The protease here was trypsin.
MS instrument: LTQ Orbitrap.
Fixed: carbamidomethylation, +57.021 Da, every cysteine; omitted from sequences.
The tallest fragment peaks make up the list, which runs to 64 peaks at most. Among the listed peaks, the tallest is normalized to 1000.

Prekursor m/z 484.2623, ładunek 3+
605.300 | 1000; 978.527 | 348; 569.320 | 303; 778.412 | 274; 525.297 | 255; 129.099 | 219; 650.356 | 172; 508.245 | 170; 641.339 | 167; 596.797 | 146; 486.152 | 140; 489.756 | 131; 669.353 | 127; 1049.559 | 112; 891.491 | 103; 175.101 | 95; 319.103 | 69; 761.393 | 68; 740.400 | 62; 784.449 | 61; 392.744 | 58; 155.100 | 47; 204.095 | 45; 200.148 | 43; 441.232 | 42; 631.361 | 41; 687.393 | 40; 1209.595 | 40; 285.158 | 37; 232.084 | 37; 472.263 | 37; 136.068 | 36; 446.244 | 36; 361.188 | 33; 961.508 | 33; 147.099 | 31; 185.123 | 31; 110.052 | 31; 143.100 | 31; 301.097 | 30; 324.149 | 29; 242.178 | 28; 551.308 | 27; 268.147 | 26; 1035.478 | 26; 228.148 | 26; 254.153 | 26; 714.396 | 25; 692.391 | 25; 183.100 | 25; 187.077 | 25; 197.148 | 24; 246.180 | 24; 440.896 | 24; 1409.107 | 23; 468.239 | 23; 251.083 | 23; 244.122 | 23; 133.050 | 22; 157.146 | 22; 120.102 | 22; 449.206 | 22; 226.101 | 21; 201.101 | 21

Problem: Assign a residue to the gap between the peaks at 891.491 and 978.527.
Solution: Difference 87.036, in line with serine (S) (residue mass 87.032).

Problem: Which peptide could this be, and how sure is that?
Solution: LKCASLQK[+14.0157]FGER (0.90)

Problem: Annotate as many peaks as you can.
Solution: CAS internal 319.103, y7++ 446.244, b8++ 472.263, y4+ 508.245, y10-NH3++ 596.797, y10++ 605.300, y5+ 650.356, y11++ 669.353, y6-NH3+ 761.393, y6+ 778.412, y7+ 891.491, y8-NH3+ 961.508, y8+ 978.527, y9+ 1049.559, y10+ 1209.595

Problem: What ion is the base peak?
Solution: The peak at m/z 605.300 is the ion y10++, which here means the last 10 residues (CASLQKFGER), charge 2+.

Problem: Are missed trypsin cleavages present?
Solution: The count is 1, after K2.